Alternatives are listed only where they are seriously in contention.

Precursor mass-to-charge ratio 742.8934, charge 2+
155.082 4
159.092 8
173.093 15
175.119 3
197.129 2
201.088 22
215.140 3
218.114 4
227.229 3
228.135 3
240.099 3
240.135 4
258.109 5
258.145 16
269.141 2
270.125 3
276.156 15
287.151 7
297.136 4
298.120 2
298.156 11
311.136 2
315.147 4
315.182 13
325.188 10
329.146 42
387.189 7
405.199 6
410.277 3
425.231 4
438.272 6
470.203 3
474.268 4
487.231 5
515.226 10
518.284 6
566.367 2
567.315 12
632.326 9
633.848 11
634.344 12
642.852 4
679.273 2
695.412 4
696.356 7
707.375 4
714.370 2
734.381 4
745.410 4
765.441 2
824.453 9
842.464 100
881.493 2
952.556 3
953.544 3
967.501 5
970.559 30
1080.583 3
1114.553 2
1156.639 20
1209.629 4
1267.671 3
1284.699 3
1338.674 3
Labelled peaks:
159.092	imm W
173.093	a2
201.088	b2
228.135	int. LN
240.099	int. EQ-H2O
258.109	int. EQ
258.145	y2-H2O
276.156	y2
287.151	int. QW-CO
311.136	b3-H2O
315.147	int. QW
315.182	int. WK
325.188	int. PLN
329.146	b3
387.189	y3-H2O
405.199	y3
438.272	int. PLNL
487.231	a4
515.226	b4
518.284	y4
567.315	int. PLNLE
632.326	y5
633.848	y10-H2O 2+
634.344	y10-NH3 2+
642.852	y10 2+
696.356	int. PLNLEE
707.375	y11 2+
734.381	prec-NH3 2+
745.410	y6
824.453	y7-H2O
842.464	y7
952.556	y8-H2O
967.501	b8
970.559	y8
1080.583	b9
1156.639	y9
1209.629	b10
1267.671	y10-NH3
1284.699	y10
1338.674	b11
Sequence: AEQWKPLNLEEK
Confidence in the match: 0.99
Modifications: none | Chemical formula: C67H105N17O21 | Theoretical neutral mass: 1483.7671 Da | Error: +3.5 ppm | Matched intensity: 85% | Bond coverage: 11 of 11 | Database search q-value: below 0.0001 | Taxon: Danio rerio

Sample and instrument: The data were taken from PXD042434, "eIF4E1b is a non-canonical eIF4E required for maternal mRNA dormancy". Organism of origin: Danio rerio. Digestion of the proteins employed trypsin. Ions fragmented via HCD.